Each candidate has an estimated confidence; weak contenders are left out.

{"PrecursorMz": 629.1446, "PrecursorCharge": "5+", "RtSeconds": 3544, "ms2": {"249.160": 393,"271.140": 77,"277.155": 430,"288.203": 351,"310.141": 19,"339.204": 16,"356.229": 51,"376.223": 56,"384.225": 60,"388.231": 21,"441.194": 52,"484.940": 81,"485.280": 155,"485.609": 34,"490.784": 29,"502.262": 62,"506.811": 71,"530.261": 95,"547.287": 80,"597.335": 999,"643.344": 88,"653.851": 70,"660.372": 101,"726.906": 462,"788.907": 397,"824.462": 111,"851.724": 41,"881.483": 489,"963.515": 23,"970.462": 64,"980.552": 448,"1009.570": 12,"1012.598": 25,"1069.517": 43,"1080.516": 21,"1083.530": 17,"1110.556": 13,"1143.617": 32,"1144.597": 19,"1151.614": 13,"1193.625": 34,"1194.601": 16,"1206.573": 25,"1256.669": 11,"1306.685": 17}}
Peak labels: 726.906 is y12^2; 788.907 is b15^2; 484.940 is y12^3; 271.140 is internal VNG; 506.811 is y8^2; 653.851 is b12^2; 502.262 is b10-H2O^2; 384.225 is internal VNGI; 441.194 is internal PVED; 1012.598 is y8; 1306.685 is b12; 1256.669 is y10
Plausible peptides:
#1 SGLIHVGDELREVNGIPVEDKRPEEIIK (0.60)
Neutral mass: 3140.687 Da
Probable co-eluting peptide: IYVGNLPPDIR (2+, m/z 628.85): 277.155 is b2; 288.203 is y2; 376.223 is b3; 547.287 is b5; 597.335 is y5; 660.372 is b6; 824.462 is y7; 881.483 is y8; 980.552 is y9; 1143.617 is y10

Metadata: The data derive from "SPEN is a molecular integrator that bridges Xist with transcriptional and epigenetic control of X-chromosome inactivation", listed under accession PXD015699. The sample analysed here came from Mus musculus. Sample details: material: nuclear extract; extract: GFP-trap immunoprecipitate. Digestion enzyme: trypsin. The mass spectrometer used was Q Exactive HF-X, with HCD as the fragmentation method.